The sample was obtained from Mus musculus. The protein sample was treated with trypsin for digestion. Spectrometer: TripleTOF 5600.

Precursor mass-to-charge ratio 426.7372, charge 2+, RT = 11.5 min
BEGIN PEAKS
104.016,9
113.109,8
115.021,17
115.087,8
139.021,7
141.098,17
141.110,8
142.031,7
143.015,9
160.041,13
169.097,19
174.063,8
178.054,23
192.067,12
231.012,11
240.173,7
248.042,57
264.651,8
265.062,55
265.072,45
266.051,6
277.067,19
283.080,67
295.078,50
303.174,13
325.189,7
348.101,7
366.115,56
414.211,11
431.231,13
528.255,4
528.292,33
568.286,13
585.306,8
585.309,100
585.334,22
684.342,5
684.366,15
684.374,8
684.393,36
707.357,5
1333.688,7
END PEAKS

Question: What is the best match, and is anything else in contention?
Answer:
#1 GLPGPQGAR 0.95

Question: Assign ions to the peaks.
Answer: y3 +GAR at 303.174, y4 +Q at 431.231, y5 +P at 528.292, y5 2+ at 264.651, y6 +G at 585.309, b4 at 325.189, y4-NH3 at 414.211, y6-NH3 at 568.286, a3 at 240.173